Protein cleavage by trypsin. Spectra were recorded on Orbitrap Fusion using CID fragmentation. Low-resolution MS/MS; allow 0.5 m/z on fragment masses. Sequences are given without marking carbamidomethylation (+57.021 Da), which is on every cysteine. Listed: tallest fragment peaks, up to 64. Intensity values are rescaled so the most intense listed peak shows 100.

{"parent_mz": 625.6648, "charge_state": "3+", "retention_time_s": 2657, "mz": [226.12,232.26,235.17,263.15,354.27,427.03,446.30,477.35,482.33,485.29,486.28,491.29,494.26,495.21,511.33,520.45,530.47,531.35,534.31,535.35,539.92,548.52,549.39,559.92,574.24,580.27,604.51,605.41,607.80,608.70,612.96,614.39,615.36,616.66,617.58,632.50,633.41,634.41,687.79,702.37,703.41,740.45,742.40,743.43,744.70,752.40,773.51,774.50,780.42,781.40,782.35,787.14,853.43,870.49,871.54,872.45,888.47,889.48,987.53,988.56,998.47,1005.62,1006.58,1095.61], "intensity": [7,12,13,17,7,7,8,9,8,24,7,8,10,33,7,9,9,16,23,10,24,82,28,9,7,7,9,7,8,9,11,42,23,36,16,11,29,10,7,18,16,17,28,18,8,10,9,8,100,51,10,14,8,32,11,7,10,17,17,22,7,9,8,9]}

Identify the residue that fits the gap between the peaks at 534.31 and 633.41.
With a residue mass of 99.07, valine (V) matches the gap of 99.10.

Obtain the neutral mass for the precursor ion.
The calculation (m/z − 1.00728) × 3 returns 1873.973 Da.

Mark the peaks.
485.29,y(3) +FYR
614.39,y(4) +E
742.40,y(5) +K
870.49,y(6) +Q
998.47,y(7) +Q
1095.61,y(8) +P
548.52,y(8)++
534.31,b(4)
633.41,b(5) +V
780.42,b(6) +F
1005.62,b(8) +PQ
853.43,y(6)-NH3
612.96,y(9)-H2O++
987.53,b(8)-H2O
494.26,b(8)-H2O++
752.40,a(6)
486.28,y(3) iso1
535.35,b(4) iso1
634.41,b(5) iso1
781.40,b(6) iso1
871.54,y(6) iso1

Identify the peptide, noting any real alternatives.
* FRTEVFPQQKEFYR [very high, 99%]

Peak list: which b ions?
b4, b5, b6 and b8.

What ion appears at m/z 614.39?
m/z 614.39 corresponds to y(4), i.e. the last 4 residues (EFYR), charge 1+.